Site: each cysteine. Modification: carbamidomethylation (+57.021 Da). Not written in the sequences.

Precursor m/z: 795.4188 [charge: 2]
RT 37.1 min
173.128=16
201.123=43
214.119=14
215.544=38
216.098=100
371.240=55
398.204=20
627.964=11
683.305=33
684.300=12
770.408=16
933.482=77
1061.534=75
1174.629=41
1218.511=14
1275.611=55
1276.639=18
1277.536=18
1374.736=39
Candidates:
* SQVTLQYENGVPVR [highly likely, 90%]
Molecular formula: C69H112N20O23 | Theoretical neutral mass: 1588.8209 Da | Intensity explained: 69% | Measured neutral mass: 1588.823 Da
Interpreted peaks: 371.24 -> y3, 770.41 -> y7, 933.48 -> y8, 1061.53 -> y9, 1174.63 -> y10, 1374.74 -> y12, 216.10 -> b2, 398.20 -> b4-H2O, 173.13 -> int(VT-CO), 201.12 -> int(VT)

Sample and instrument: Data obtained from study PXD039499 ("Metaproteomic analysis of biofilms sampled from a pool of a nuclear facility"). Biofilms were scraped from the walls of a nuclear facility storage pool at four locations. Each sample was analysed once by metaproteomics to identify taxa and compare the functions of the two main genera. The sample: organism: biofilm bacterial community (Sphingomonas, Caulobacter, Acidovorax); material: biofilm scraped from pool wall; setting: storage pool for radioactive materials in a nuclear facility. The protein sample was treated with trypsin for digestion. MS instrument: Q Exactive HF.